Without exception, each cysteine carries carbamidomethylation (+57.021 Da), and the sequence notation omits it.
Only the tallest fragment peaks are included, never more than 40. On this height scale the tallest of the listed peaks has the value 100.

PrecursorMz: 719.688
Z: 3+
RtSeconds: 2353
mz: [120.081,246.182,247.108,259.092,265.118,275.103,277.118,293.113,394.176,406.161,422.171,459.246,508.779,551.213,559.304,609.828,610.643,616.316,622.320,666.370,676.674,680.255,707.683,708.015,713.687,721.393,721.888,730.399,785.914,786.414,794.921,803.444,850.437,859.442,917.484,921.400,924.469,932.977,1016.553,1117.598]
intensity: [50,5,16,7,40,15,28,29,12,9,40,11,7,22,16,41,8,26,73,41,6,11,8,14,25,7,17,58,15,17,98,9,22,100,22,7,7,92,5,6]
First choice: EYFEEQLTTVNGSYHIVK [99%]
Formula: C98H145N23O32
Theoretical neutral mass: 2156.0426 Da
Bonds covered: 12 of 17
Precursor neutral mass: 2156.042 Da
Stretches of unproven order: G12-I16, V17-K18
Fragment assignments:
* 120.081 = Imm-F
* 246.182 = y2
* 259.092 = EE internal
* 265.118 = a2
* 275.103 = b2-18
* 277.118 = FE internal
* 293.113 = b2
* 406.161 = FEE internal
* 422.171 = b3-18
* 459.246 = y8^2
* 508.779 = y9^2
* 551.213 = b4-18
* 559.304 = y10^2
* 609.828 = y11^2
* 622.320 = y16^3
* 666.370 = y12^2
* 676.674 = y17^3
* 680.255 = b5-18
* 713.687 = precursor-18^3
* 721.393 = y13-18^2
* 721.888 = y13-17^2
* 730.399 = y13^2
* 785.914 = y14-18^2
* 786.414 = y7-17
* 794.921 = y14^2
* 803.444 = y7
* 850.437 = y15-18^2
* 859.442 = y15^2
* 917.484 = y8
* 921.400 = b7-18
* 924.469 = y16-17^2
* 932.977 = y16^2
* 1016.553 = y9
* 1117.598 = y10

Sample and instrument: Experimental condition: run type: standard. Ion dissociation was performed by HCD. The sample consists of synthetic peptides.